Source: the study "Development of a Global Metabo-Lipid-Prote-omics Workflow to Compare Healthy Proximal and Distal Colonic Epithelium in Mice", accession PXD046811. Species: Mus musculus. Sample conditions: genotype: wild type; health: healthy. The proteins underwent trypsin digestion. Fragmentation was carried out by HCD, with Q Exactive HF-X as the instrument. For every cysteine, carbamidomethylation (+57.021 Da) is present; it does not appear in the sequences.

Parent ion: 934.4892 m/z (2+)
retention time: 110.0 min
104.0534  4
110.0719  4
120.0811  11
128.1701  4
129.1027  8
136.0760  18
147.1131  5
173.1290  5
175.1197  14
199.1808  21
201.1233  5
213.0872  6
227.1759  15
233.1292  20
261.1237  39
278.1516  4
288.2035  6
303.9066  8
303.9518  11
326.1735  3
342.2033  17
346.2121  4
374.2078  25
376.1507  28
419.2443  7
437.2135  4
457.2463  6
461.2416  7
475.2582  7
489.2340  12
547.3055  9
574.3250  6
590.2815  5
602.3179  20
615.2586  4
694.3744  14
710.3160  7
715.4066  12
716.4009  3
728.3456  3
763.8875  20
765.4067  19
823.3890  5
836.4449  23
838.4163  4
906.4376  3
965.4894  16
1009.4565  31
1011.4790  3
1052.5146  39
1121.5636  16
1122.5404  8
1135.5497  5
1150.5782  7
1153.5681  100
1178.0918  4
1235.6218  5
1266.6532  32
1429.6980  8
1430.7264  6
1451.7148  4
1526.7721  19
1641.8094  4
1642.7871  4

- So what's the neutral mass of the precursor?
  1866.964 Da, from (m/z − 1.00728) × 2.

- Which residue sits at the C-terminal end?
  Arginine, written R.

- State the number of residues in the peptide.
  16 residues in total.

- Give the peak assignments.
  y1 +R 175.1197, y2 +L 288.2035, y3 +M 419.2443, y4 +Q 547.3055, y5 +F 694.3744, y6 +A 765.4067, y7 +A 836.4449, y8 +E 965.4894, y9 +S 1052.5146, y10 +T 1153.5681, y11 +I 1266.6532, y13 +PY 1526.7721, y13^2 763.8875, y14 +D 1641.8094, b2 +IL 227.1759, b3 +D 342.2033, b5 +PY 602.3179, b6 +I 715.4066, y10-18 1135.5497, a2 199.1808, a5 574.3250, internal DP 213.0872, internal PY-28 233.1292, internal PY 261.1237, internal LDP 326.1735, internal PYI 374.2078, internal DPY 376.1507, internal PYIT 475.2582, internal LDPY 489.2340, imm M 104.0534, imm F 120.0811, imm Y 136.0760

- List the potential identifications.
  ILDPYITSEAAFQMLR
Confidence: very strong, 99%
Could also be: nothing close
Likely co-fragmented peptide: SLSESELIGELSADFDR/2 at m/z 934.45, with b2 201.1233, y3 437.2135, y6 710.3160, y9 1009.4565, y10 1122.5404, y11 1235.6218